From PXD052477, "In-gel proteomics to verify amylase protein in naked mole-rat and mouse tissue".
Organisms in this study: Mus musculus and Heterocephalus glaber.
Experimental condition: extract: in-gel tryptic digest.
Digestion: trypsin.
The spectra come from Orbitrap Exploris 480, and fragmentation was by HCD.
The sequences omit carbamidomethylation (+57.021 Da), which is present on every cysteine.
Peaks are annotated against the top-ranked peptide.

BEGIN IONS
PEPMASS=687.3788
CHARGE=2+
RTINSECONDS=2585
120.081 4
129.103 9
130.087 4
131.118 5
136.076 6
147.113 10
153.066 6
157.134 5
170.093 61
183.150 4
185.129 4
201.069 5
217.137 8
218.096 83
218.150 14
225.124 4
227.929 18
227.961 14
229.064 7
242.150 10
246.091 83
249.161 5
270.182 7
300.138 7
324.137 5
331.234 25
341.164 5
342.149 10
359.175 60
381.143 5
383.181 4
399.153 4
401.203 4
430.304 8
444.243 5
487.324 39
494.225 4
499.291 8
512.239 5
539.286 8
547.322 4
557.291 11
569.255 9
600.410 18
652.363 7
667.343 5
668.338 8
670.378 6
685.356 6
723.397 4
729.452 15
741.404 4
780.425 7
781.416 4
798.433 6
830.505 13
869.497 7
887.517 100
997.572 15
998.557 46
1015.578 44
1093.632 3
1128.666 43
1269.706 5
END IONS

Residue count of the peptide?
13 amino acid residues.

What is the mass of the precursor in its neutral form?
Multiplying (m/z − 1.00728) by 2 gives a neutral mass of 1372.743 Da.

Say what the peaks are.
{"147.113": "y1 +K", "218.150": "y2 +A", "331.234": "y3 +L", "430.304": "y4 +V", "487.324": "y5 +G", "600.410": "y6 +I", "729.452": "y7 +E", "830.505": "y8 +T", "887.517": "y9 +G", "1015.578": "y10 +Q", "1128.666": "y11 +L", "246.091": "b2 +NM", "359.175": "b3 +L", "129.103": "y1-H2O", "130.087": "y1-NH3", "997.572": "y10-H2O", "998.557": "y10-NH3", "499.291": "y10-H2O^2", "229.064": "b2-NH3", "341.164": "b3-H2O", "342.149": "b3-NH3", "218.096": "a2", "157.134": "internal LA-CO", "185.129": "internal LA", "242.150": "internal LQ", "270.182": "internal IGV", "401.203": "internal GTEI"}

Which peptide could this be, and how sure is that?
NMLQGTEIGVLAK - near certain

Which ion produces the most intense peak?
The m/z 887.517 peak is y9, meaning the last 9 residues (GTEIGVLAK), charge 1+.